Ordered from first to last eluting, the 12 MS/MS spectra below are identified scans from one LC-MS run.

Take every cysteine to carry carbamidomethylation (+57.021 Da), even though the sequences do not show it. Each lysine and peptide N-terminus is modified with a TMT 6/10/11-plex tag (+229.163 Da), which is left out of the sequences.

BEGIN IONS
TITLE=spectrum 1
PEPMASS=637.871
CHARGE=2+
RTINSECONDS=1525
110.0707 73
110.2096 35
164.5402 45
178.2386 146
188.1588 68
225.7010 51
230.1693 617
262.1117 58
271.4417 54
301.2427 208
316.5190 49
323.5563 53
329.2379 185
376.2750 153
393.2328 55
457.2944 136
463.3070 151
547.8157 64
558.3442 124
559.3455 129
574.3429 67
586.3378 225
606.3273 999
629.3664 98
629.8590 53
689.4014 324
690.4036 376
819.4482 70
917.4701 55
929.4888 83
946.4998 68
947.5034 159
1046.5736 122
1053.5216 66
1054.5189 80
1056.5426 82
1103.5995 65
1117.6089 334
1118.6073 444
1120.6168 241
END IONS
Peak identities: {"376.2750": "y_1+ +K", "463.3070": "y_2+ +S", "689.4014": "y_4+ +PE", "946.4998": "y_6+ +QE", "329.2379": "b_1+ +V", "457.2944": "b_2+ +Q", "586.3378": "b_3+ +E", "574.3429": "y_3-H2O+", "301.2427": "a_1+", "558.3442": "a_3+", "230.1693": "whole tag"}
Candidates, best first:
- VQEPESK, 0.99
Modified residues: only the fixed ones | Intensity explained: 35% | Bond coverage: 5 of 6 | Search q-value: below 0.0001 | Protein's organism: Felis catus | Neutral mass: 1273.727 Da | Order not fixed by the main ion series: P4-E5

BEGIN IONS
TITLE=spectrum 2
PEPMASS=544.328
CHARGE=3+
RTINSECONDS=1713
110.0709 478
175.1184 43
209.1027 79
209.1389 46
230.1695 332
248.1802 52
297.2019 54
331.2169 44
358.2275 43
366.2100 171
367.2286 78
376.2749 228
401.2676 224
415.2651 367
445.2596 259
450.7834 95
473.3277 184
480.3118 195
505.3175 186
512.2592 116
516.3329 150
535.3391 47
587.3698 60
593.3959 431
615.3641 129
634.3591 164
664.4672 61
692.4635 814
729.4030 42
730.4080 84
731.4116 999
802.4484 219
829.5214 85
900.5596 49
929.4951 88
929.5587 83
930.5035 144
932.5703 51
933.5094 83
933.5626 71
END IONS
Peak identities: {"376.2749": "y_1+ +K", "505.3175": "y_2+ +E", "634.3591": "y_3+ +E", "731.4116": "y_4+ +P", "366.2100": "y_4++", "802.4484": "y_5+ +A", "367.2286": "b_1+ +H", "480.3118": "b_2+ +L", "593.3959": "b_3+ +L", "297.2019": "b_3++", "692.4635": "b_4+ +V", "829.5214": "b_5+ +H", "415.2651": "b_5++", "900.5596": "b_6+ +A", "450.7834": "b_6++", "664.4672": "a_4+", "209.1027": "internal HA", "110.0709": "H immonium", "230.1695": "whole tag"}
Candidates, best first:
- HLLVHAPEEK, 0.99
Modified residues: only the fixed ones | Intensity explained: 71% | Bond coverage: 9 of 9 | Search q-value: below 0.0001 | Protein's organism: Felis catus | Neutral mass: 1629.962 Da | Order not fixed by the main ion series: none

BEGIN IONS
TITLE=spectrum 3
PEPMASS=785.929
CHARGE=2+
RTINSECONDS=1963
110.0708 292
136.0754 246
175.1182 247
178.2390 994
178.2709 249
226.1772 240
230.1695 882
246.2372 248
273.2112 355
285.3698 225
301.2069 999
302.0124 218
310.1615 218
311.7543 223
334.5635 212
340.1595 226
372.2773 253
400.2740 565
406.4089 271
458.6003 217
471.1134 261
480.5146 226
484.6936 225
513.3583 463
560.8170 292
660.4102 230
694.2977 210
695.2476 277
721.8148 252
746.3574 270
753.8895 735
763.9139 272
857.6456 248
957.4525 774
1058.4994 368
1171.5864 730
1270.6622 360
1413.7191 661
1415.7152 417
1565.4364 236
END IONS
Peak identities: {"175.1182": "y_1+ +R", "746.3574": "y_6+", "957.4525": "y_8+ +PN", "1058.4994": "y_9+ +T", "1171.5864": "y_10+ +L", "1270.6622": "y_11+ +V", "301.2069": "b_1+ +A", "400.2740": "b_2+ +V", "513.3583": "b_3+ +L", "273.2112": "a_1+", "372.2773": "a_2+", "110.0708": "H immonium", "230.1695": "whole tag"}
Candidates, best first:
- AVLTPNHGEFTR, 0.99
Modified residues: only the fixed ones | Intensity explained: 44% | Bond coverage: 6 of 11 | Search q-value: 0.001 | Protein's organism: Felis catus | Neutral mass: 1569.843 Da | Order not fixed by the main ion series: P5-N6, H7-T11

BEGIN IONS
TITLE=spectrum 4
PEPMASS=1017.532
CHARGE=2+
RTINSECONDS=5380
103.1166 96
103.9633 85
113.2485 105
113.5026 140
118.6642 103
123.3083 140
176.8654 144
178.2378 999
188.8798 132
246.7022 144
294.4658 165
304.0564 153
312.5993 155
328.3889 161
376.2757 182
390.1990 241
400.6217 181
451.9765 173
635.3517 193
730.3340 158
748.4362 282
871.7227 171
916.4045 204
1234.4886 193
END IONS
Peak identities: {"376.2757": "y_1+ +K", "635.3517": "y_4+ +GSD", "748.4362": "y_5+ +L", "390.1990": "b_1+ +C", "730.3340": "b_4+ +NPE", "916.4045": "b_6+ +EG"}
Candidates, best first:
- CNPEEGGITVLGSDK, 0.90
Modified residues: only the fixed ones | Intensity explained: 27% | Bond coverage: 6 of 14 | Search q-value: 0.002 | Protein's organism: Felis catus | Neutral mass: 2033.049 Da | Order not fixed by the main ion series: N2-E4, E5-G6, G7-V10, G12-D14

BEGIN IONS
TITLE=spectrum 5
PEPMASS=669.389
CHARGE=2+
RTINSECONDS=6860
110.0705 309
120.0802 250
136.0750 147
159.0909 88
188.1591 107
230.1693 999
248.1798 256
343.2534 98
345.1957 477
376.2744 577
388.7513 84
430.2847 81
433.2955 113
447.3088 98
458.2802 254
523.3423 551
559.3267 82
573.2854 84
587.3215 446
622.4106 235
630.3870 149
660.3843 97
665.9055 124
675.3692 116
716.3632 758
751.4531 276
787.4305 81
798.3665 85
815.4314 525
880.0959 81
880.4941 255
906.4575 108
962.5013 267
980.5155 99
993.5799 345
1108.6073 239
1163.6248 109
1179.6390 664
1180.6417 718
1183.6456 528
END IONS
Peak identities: {"376.2744": "y_1+ +K", "523.3423": "y_2+ +F", "622.4106": "y_3+ +V", "751.4531": "y_4+ +E", "880.4941": "y_5+ +E", "993.5799": "y_6+ +L", "345.1957": "b_1+ +D", "458.2802": "b_2+ +L", "587.3215": "b_3+ +E", "716.3632": "b_4+ +E", "815.4314": "b_5+ +V", "962.5013": "b_6+ +F", "430.2847": "a_2+", "559.3267": "a_3+", "660.3843": "prec-H2O++", "120.0802": "F immonium", "230.1693": "whole tag"}
Candidates, best first:
- DLEEVFK, 0.99
Modified residues: only the fixed ones | Intensity explained: 59% | Bond coverage: 6 of 6 | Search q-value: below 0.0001 | Protein's organism: Felis catus | Neutral mass: 1336.763 Da | Order not fixed by the main ion series: none

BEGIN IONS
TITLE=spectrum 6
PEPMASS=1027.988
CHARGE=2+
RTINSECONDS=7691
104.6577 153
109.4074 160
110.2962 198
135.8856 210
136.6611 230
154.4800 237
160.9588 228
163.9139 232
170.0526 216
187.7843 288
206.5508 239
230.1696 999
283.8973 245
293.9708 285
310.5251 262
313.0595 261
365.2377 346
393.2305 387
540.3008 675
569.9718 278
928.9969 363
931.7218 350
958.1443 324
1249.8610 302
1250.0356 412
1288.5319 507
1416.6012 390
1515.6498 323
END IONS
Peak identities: {"1288.5319": "y_12+", "1416.6012": "y_13+ +Q", "1515.6498": "y_14+ +V", "393.2305": "b_1+ +Y", "540.3008": "b_2+ +F", "365.2377": "a_1+", "230.1696": "whole tag"}
Candidates, best first:
- YFVQGMGYMPSASMTR, 0.90
Modified residues: only the fixed ones | Intensity explained: 40% | Bond coverage: 4 of 15 | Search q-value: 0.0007 | Protein's organism: Felis catus | Neutral mass: 2053.961 Da | Order not fixed by the main ion series: G5-R16

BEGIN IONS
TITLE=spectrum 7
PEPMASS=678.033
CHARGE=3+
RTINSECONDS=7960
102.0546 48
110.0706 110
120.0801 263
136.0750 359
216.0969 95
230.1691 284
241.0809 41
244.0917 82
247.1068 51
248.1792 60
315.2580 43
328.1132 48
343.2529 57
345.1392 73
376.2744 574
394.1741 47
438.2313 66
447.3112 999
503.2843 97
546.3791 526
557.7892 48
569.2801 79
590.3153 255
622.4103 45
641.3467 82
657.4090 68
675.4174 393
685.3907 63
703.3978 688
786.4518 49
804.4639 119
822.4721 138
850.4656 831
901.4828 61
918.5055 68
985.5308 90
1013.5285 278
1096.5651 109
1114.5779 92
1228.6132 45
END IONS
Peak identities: {"376.2744": "y_1+ +K", "447.3112": "y_2+ +A", "546.3791": "y_3+ +V", "675.4174": "y_4+ +E", "804.4639": "y_5+ +E", "918.5055": "y_6+ +N", "343.2529": "b_1+ +L", "503.2843": "b_2+ +C", "590.3153": "b_3+ +S", "703.3978": "b_4+ +L", "850.4656": "b_5+ +F", "1013.5285": "b_6+ +Y", "1114.5779": "b_7+ +T", "1228.6132": "b_8+ +N", "657.4090": "y_4-H2O+", "786.4518": "y_5-H2O+", "901.4828": "y_6-NH3+", "685.3907": "b_4-H2O+", "1096.5651": "b_7-H2O+", "315.2580": "a_1+", "822.4721": "a_5+", "985.5308": "a_6+", "216.0969": "internal TN", "244.0917": "internal NE", "345.1392": "internal TNE", "102.0546": "E immonium", "120.0801": "F immonium", "136.0750": "Y immonium", "230.1691": "whole tag"}
Candidates, best first:
- LCSLFYTNEEVAK, 0.99
Modified residues: only the fixed ones | Intensity explained: 91% | Bond coverage: 12 of 12 | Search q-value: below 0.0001 | Protein's organism: Felis catus | Neutral mass: 2031.077 Da | Order not fixed by the main ion series: none

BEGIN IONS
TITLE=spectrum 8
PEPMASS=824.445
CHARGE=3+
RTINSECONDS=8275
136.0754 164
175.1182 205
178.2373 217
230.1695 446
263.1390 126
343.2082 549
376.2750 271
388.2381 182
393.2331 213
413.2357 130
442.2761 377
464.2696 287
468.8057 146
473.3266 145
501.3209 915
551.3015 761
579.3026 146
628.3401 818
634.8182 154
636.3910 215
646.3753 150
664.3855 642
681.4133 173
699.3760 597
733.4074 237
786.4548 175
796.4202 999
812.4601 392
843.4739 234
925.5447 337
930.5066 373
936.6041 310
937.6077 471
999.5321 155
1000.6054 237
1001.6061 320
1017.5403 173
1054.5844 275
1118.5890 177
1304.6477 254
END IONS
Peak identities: {"175.1182": "y_1+ +R", "343.2082": "y_3+ +PA", "442.2761": "y_4+ +V", "628.3401": "y_6+ +GE", "699.3760": "y_7+ +A", "812.4601": "y_8+ +L", "925.5447": "y_9+ +L", "1054.5844": "y_10+ +E", "388.2381": "b_2+ +SA", "501.3209": "b_3+ +L", "786.4548": "b_6+ +PTS", "843.4739": "b_7+ +G", "930.5066": "b_8+ +S", "1017.5403": "b_9+ +S", "1118.5890": "b_10+ +T", "1304.6477": "b_12+ +GE", "681.4133": "b_5-H2O+", "999.5321": "b_9-H2O+", "473.3266": "a_3+", "230.1695": "whole tag"}
Candidates, best first:
- SALPTSGSSTGELELLAGEVPAR, 0.99
Modified residues: only the fixed ones | Intensity explained: 53% | Bond coverage: 16 of 22 | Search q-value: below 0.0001 | Protein's organism: Felis catus | Neutral mass: 2470.313 Da | Order not fixed by the main ion series: S1-A2, P4-S6, G11-E12, G18-E19, P21-A22

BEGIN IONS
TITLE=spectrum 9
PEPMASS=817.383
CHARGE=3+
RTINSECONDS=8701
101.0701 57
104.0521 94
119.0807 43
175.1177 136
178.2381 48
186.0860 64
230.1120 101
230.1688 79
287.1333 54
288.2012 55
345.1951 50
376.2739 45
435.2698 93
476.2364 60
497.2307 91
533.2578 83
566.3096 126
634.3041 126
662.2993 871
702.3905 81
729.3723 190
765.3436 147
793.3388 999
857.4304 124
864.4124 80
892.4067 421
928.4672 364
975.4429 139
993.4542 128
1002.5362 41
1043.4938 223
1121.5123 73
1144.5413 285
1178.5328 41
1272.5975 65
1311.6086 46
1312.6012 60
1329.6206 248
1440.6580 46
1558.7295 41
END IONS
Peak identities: {"175.1177": "y_1+ +R", "288.2012": "y_2+ +L", "435.2698": "y_3+ +F", "566.3096": "y_4+ +M", "729.3723": "y_5+ +Y", "857.4304": "y_6+ +Q", "928.4672": "y_7+ +A", "1043.4938": "y_8+ +D", "1144.5413": "y_9+ +T", "1272.5975": "y_10+ +Q", "1329.6206": "y_11+ +G", "1558.7295": "y_13+ +TQ", "345.1951": "b_1+ +D", "476.2364": "b_2+ +M", "533.2578": "b_3+ +G", "662.2993": "b_4+ +E", "793.3388": "b_5+ +M", "892.4067": "b_6+ +V", "993.4542": "b_7+ +T", "1121.5123": "b_8+ +Q", "1178.5328": "b_9+ +G", "1311.6086": "y_11-H2O+", "1312.6012": "y_11-NH3+", "1440.6580": "y_12-NH3+", "975.4429": "b_7-H2O+", "634.3041": "a_4+", "765.3436": "a_5+", "864.4124": "a_6+", "186.0860": "internal QG", "230.1120": "internal TQ", "287.1333": "internal TQG", "101.0701": "Q immonium", "104.0521": "M immonium", "230.1688": "whole tag"}
Candidates, best first:
- DMGEMVTQGQTDAQYMFLR, 0.99
Modified residues: only the fixed ones | Intensity explained: 94% | Bond coverage: 18 of 18 | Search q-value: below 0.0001 | Protein's organism: Felis catus | Neutral mass: 2449.127 Da | Order not fixed by the main ion series: none

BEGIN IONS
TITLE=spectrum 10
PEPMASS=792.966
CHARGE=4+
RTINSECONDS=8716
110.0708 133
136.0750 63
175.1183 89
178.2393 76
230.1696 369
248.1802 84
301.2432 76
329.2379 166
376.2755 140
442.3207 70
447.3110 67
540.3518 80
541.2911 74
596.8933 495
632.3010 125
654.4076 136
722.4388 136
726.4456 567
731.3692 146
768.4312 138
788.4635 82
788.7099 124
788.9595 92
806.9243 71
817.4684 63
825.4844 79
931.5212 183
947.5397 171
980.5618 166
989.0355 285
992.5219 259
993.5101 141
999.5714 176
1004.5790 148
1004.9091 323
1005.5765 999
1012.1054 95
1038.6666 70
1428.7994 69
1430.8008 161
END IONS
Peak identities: {"376.2755": "y_1+ +K", "447.3110": "y_2+ +A", "722.4388": "y_5+ +GAF", "540.3518": "y_6++ +K", "596.8933": "y_7++ +L", "654.4076": "y_8++ +D", "825.4844": "y_11++ +NID", "726.4456": "y_14+++ +GLK", "947.5397": "y_20+++", "329.2379": "b_1+ +V", "442.3207": "b_2+ +L", "992.5219": "b_7+", "817.4684": "b_11++", "931.5212": "b_13++ +ID", "989.0355": "b_14++ +D", "301.2432": "a_1+", "788.4635": "prec-H2O++++", "788.7099": "prec-NH3++++", "230.1696": "whole tag", "788.9595": "prec-NH3++++ iso1"}
Candidates, best first:
- VLNSFSDGLKNIDDLKGAFAK, 0.99
Modified residues: only the fixed ones | Intensity explained: 52% | Bond coverage: 11 of 20 | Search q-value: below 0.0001 | Neutral mass: 3167.835 Da | Order not fixed by the main ion series: N3-D7, G8-K10, I12-D13, G17-F19

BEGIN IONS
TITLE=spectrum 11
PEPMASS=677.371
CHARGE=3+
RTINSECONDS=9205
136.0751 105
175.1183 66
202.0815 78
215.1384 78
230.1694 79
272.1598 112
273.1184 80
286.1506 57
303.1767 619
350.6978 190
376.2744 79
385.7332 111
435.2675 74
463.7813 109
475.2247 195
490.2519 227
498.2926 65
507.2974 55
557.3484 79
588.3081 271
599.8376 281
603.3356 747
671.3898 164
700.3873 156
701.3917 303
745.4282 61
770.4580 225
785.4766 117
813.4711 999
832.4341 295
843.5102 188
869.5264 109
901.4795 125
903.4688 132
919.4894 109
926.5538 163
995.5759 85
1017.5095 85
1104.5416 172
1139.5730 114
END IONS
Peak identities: {"175.1183": "y_1+ +R", "303.1767": "y_2+ +Q", "475.2247": "y_4+ +GD", "588.3081": "y_5+ +I", "701.3917": "y_6+ +L", "832.4341": "y_7+ +M", "903.4688": "y_8+ +A", "1017.5095": "y_9+ +N", "1104.5416": "y_10+ +S", "490.2519": "b_2+ +ME", "603.3356": "b_3+ +L", "700.3873": "b_4+ +P", "813.4711": "b_5+ +I", "926.5538": "b_6+ +I", "286.1506": "y_2-NH3+", "995.5759": "b_7-H2O+", "785.4766": "a_5+", "202.0815": "internal SN", "273.1184": "internal SNA", "230.1694": "whole tag"}
Candidates, best first:
- MELPIISNAMLIGDQR, 0.99
Modified residues: only the fixed ones | Intensity explained: 67% | Bond coverage: 13 of 15 | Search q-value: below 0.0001 | Protein's organism: Felis catus | Neutral mass: 2029.091 Da | Order not fixed by the main ion series: M1-E2, G13-D14

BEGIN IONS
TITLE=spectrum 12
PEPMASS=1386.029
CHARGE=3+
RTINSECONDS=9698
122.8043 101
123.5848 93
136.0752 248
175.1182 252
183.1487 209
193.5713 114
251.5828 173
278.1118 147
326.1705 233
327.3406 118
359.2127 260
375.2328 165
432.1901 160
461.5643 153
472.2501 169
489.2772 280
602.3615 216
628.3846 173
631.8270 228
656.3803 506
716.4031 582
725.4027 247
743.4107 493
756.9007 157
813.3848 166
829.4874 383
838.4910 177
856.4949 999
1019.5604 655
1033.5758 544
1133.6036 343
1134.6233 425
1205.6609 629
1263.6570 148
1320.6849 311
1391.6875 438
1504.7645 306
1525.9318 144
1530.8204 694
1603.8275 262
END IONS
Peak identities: {"175.1182": "y_1+ +R", "375.2328": "y_3+ +SL", "489.2772": "y_4+ +N", "602.3615": "y_5+ +I", "716.4031": "y_6+ +N", "829.4874": "y_7+ +I", "1033.5758": "y_9+ +GF", "1134.6233": "y_10+ +T", "1205.6609": "y_11+ +A", "1320.6849": "y_12+ +D", "1530.8204": "y_14+ +PI", "359.2127": "b_1+ +E", "656.3803": "b_4+ +SPL", "743.4107": "b_5+ +S", "856.4949": "b_6+ +L", "1019.5604": "b_7+ +Y", "1133.6036": "b_8+ +N", "1391.6875": "b_10+ +EE", "1504.7645": "b_11+ +L", "1603.8275": "b_12+ +V", "472.2501": "y_4-NH3+", "725.4027": "b_5-H2O+", "838.4910": "b_6-H2O+", "628.3846": "a_4+", "278.1118": "internal YN", "326.1705": "internal PID", "432.1901": "internal VSMN", "136.0752": "Y immonium"}
Candidates, best first:
- ESPLSLYNEELVSMNVQGNYEPIDATGFININSLR, 0.99
Modified residues: only the fixed ones | Intensity explained: 85% | Bond coverage: 20 of 34 | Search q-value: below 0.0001 | Protein's organism: Felis catus | Neutral mass: 4155.065 Da | Order not fixed by the main ion series: S2-L4, S13-E21, P22-I23, G27-F28, S33-L34

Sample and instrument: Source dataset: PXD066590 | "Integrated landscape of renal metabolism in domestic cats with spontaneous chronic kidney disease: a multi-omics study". Species of origin: Felis catus. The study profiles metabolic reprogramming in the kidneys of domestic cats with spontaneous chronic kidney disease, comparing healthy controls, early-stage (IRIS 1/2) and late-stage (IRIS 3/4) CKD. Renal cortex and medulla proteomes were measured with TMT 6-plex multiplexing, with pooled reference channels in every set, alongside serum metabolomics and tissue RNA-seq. Sample conditions: material: kidney cortex. The peptides result from digestion with trypsin. Note that the instrument was Orbitrap Fusion Lumos.